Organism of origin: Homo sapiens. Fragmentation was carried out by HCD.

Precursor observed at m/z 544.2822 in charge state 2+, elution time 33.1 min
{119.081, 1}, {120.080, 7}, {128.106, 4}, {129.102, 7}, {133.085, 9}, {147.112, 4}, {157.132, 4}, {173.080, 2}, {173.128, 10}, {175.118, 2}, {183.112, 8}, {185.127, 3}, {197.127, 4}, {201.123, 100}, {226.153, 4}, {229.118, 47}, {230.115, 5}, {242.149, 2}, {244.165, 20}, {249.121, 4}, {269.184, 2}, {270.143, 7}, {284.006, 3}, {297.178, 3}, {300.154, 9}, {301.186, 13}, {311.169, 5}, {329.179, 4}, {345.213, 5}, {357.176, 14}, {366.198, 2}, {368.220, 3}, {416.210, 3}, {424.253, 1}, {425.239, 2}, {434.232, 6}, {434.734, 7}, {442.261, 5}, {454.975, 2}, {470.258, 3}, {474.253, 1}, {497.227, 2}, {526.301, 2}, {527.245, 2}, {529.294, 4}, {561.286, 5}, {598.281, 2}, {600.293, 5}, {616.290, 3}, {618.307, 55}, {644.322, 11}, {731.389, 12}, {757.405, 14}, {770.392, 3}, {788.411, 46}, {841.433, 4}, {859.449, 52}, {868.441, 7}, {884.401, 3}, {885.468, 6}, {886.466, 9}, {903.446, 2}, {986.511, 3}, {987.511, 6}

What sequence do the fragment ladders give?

The precursor is at m/z 544.2822, its charge is 2+, and its neutral mass is 1086.550 Da.

The y ladder begins at 19.018 (water plus a proton) and is read from the C-terminus:
y1 147.112: +128.094 = K
y2 244.165: +97.053 = P
y3 345.213: +101.048 = T
y4 474.253: +129.040 = E
y5 561.286: +87.033 = S
y6 618.307: +57.021 = G
y7 731.389: +113.082 = L/I
y8 788.411: +57.022 = G
y9 859.449: +71.038 = A
The last y ion falls 228.11 short of MH+, which corresponds to a mass that would fit D + L/I, or E + V, or M + P

From the N-terminus, the b series, with one proton (1.007) as its origin:
b2 229.118: +228.111 = a mass that would fit D + L/I, or E + V, or M + P
b3 300.154: +71.036 = A
b4 357.176: +57.022 = G
b5 470.258: +113.082 = L/I

So far the sequence reads (228.111 Da)AGLGSETPK, with masses in place of the unread parts. Each L may be isoleucine.

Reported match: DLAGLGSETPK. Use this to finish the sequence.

The gap of 228.111 is DL, calculated 228.111.
The whole peptide comes to 1086.556 Da, against 1086.550 measured.

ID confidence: near certain, 99%
Peak assignments:
201.123 → a2
618.307 → y6
859.449 → y9
229.118 → b2
788.411 → y8
244.165 → y2
357.176 → b4
731.389 → y7
300.154 → b3
129.102 → y1-H2O
345.213 → y3
442.261 → a5
561.286 → y5
600.293 → y6-H2O
841.433 → y9-H2O
226.153 → y2-H2O
157.132 → LA-CO internal
147.112 → y1
329.179 → a4
470.258 → b5
185.127 → LA internal
242.149 → LAG internal
366.198 → y7++
474.253 → y4